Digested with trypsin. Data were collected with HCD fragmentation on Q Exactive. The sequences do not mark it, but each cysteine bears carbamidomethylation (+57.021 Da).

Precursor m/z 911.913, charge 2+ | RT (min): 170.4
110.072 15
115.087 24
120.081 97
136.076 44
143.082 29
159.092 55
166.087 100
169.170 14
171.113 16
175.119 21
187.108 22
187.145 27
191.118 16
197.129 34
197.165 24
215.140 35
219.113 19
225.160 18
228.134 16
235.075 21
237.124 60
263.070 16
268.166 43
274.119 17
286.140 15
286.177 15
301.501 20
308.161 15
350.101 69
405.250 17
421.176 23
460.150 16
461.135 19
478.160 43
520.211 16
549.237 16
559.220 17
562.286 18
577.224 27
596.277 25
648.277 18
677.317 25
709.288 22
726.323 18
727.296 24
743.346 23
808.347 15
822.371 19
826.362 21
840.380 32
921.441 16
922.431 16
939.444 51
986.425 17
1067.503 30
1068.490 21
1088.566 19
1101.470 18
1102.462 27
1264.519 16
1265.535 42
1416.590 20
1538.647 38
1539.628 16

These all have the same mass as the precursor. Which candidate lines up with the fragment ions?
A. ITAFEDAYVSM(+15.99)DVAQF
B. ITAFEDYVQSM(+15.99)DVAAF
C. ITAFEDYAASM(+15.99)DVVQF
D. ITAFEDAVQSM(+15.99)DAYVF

B, ITAFEDYVQSM(+15.99)DVAAF. Count the b and y ions that match: 6 for A, 11 for B, 6 for C and 5 for D.

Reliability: firm
Peaks accounted for: 120.081 = Imm-F, 136.076 = Imm-Y, 166.087 = y1, 187.145 = a2, 197.129 = b2-H2O, 215.140 = b2, 219.113 = y2-H2O, 237.124 = y2, 268.166 = b3-H2O, 286.140 = internal DVA, 286.177 = b3, 308.161 = y3, 350.101 = internal SM(+15.99)D, 478.160 = internal QSM(+15.99)D, 562.286 = b5, 677.317 = b6, 822.371 = b7-H2O, 840.380 = b7, 921.441 = b8-H2O, 939.444 = b8, 1067.503 = b9, 1416.590 = b12